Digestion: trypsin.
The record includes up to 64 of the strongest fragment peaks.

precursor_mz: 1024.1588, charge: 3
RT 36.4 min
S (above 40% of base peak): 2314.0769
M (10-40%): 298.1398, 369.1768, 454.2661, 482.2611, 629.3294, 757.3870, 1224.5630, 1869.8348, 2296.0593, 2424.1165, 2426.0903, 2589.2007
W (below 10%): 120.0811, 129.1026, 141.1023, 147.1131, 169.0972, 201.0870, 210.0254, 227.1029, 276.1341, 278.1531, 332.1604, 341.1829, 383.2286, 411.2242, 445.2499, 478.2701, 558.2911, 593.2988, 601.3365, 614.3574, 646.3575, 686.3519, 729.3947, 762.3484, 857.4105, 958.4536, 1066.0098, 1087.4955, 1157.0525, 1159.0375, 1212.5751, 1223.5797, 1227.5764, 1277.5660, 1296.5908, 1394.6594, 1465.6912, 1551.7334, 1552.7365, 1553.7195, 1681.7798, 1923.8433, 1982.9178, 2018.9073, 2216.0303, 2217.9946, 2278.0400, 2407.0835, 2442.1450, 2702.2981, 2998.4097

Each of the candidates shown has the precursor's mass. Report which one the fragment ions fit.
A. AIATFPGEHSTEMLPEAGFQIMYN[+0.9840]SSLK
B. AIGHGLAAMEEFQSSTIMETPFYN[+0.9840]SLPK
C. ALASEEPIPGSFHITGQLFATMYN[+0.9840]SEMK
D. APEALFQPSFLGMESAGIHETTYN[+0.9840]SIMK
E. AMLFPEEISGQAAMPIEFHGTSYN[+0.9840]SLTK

D. For the b and y ions, the match counts are 2 for A, 2 for B, 3 for C, 24 for D and 1 for E.

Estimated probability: 99%
Annotation:
  120.0811 F immonium
  129.1026 y1-H2O
  141.1023 a2
  147.1131 y1
  169.0972 b2
  201.0870 internal EA
  227.1029 internal PE
  276.1341 internal FQ
  278.1531 y2
  298.1398 b3
  332.1604 internal PSF
  341.1829 a4
  369.1768 b4
  411.2242 internal PEAL
  454.2661 a5
  478.2701 y4
  482.2611 b5
  558.2911 internal PEALF
  593.2988 y5
  601.3365 a6
  629.3294 b6
  686.3519 internal PEALFQ
  729.3947 a7
  757.3870 b7
  857.4105 y7
  958.4536 y8
  1087.4955 y9
  1212.5751 y22-H2O²⁺
  1224.5630 y10
  1394.6594 y12
  1465.6912 y13
  1552.7365 y14
  1681.7798 y15
  1869.8348 y17
  1982.9178 y18
  2296.0593 y21-H2O
  2314.0769 y21
  2424.1165 y22-H2O
  2442.1450 y22
  2589.2007 y23
  2702.2981 y24